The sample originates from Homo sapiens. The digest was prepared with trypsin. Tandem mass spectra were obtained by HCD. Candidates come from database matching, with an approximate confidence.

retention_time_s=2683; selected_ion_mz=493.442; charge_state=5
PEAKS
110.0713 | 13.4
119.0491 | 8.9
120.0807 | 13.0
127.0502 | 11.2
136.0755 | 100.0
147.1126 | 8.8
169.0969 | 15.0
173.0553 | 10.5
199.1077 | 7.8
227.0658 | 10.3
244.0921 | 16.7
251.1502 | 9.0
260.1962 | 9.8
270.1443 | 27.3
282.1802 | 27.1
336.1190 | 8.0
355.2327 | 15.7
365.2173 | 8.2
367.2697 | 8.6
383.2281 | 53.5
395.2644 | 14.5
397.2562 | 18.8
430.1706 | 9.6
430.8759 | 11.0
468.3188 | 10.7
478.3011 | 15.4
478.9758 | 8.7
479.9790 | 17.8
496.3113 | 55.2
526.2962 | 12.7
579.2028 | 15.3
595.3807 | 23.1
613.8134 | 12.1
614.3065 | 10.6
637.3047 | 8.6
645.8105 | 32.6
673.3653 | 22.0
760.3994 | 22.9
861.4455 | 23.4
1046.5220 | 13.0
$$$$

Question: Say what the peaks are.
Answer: 110.0713 is imm(H); 120.0807 is imm(F); 136.0755 is imm(Y); 147.1126 is y(1); 169.0969 is internal-PA; 173.0553 is internal-GD; 199.1077 is b(2); 244.0921 is internal-DQ; 251.1502 is internal-HL; 260.1962 is y(2); 270.1443 is b(3); 282.1802 is internal-PAL; 336.1190 is internal-YGD; 355.2327 is a(4); 365.2173 is b(4)-H2O; 383.2281 is b(4); 395.2644 is internal-PALI; 397.2562 is y(3); 430.8759 is y(11)^3+; 468.3188 is a(5); 478.3011 is b(5)-H2O; 496.3113 is b(5); 526.2962 is y(4); 595.3807 is b(6); 613.8134 is y(11)-CH4SO^2+; 645.8105 is y(11)^2+; 673.3653 is y(5); 760.3994 is y(6); 861.4455 is y(7); 1046.5220 is y(9)

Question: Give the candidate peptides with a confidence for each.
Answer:
1) TPALIVYGDQDPM(+15.99)GQTSFEHLK	almost certain

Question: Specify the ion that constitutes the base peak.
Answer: The peak at m/z 136.0755 belongs to imm(Y), i.e. the immonium ion of tyrosine.

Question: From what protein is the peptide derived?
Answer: Putative protein-lysine deacylase ABHD14B (ABHD14B, Q96IU4), residues 152 to 173.

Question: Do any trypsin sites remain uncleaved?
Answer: No site was missed.